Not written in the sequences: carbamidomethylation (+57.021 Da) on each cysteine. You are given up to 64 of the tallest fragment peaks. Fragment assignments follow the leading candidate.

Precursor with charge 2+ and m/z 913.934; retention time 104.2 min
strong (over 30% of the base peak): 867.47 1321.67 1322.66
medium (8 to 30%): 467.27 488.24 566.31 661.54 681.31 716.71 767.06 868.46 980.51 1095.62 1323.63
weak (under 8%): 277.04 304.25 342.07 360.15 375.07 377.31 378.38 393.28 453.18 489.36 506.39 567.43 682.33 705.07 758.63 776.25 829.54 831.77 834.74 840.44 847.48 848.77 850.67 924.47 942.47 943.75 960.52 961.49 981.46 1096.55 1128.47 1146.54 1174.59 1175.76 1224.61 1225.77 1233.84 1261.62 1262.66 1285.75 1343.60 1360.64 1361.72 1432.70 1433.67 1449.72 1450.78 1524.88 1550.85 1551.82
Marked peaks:
304.25,y2
467.27,y3
566.31,y4
681.31,y5
867.47,y6
980.51,y7
1095.62,y8
1224.61,y9
1321.67,y10
661.54,y10^2
1449.72,y11
1550.85,y12
378.38,b3
506.39,b4
847.48,b7
960.52,b8
1146.54,b9
1261.62,b10
1360.64,b11
1432.70,y11-NH3
767.06,y12-H2O^2
360.15,b3-H2O
488.24,b4-H2O
829.54,b7-H2O
942.47,b8-H2O
1343.60,b11-NH3
567.43,y4+i
682.33,y5+i
868.46,y6+i
961.49,b8+i
981.46,y7+i
1096.55,y8+i
1225.77,y9+i
1262.66,b10+i
1322.66,y10+i
1433.67,y11-NH3+i
1450.78,y11+i
1551.82,y12+i
Assignment: LYTQPEDIWDVYRE, high, 99%
Mods: none
Elemental formula: C84H119N19O27
Theoretical neutral mass: 1825.8523 Da
Bond coverage: 11 of 13
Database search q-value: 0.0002
Precursor neutral mass: 1825.853 Da

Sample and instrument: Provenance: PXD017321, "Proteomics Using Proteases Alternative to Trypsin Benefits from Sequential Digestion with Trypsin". The origin of the sample is Schizosaccharomyces pombe OY26. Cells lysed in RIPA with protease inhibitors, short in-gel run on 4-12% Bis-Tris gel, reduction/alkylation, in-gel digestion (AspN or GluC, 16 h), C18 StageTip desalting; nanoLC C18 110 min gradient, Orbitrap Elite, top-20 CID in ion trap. Sample details: strain: oy26; material: whole cell lysate; extract: in-gel digest with GluC. Enzyme: Glu-C. Instrument = LTQ Orbitrap Elite; fragmentation = CID. Fragment tolerance: 0.5 m/z.